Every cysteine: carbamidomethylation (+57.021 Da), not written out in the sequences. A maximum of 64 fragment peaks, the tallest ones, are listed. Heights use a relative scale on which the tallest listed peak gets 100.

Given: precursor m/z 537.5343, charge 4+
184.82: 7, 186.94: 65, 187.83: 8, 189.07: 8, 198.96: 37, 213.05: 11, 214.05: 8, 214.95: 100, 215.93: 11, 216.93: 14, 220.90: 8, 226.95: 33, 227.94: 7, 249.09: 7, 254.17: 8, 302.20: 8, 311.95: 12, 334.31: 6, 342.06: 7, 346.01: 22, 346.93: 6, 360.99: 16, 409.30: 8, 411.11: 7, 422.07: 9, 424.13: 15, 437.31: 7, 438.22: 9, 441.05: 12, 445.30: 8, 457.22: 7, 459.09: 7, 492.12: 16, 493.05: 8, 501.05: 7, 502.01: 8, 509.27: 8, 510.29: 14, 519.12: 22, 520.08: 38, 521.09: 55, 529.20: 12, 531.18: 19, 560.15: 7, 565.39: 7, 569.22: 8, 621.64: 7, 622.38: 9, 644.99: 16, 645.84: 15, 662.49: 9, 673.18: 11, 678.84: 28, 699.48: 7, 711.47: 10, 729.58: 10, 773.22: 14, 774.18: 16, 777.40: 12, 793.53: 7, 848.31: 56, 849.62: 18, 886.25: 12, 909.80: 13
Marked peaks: 909.80: y16++; 214.95: b2; 445.30: b4; 560.15: b5; 793.53: b14-H2O++; 302.20: a3; 678.84: y18+++ or y12++
Proposed peptide: LTDDDMTIIEGKRDQLVGK, probable
Formula: C90H155N25O33S
Backbone bonds with an ion: 4 of 18
Neutral mass: 2146.108 Da
Residues whose order the peaks leave open: L1-T2, M6-K19

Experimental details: Taxonomy: Escherichia coli. Conditions of this sample: material: cells. Proteins were digested with trypsin. Acquisition: CID on LTQ Orbitrap Elite. Expect fragment mass errors of up to 0.5 m/z.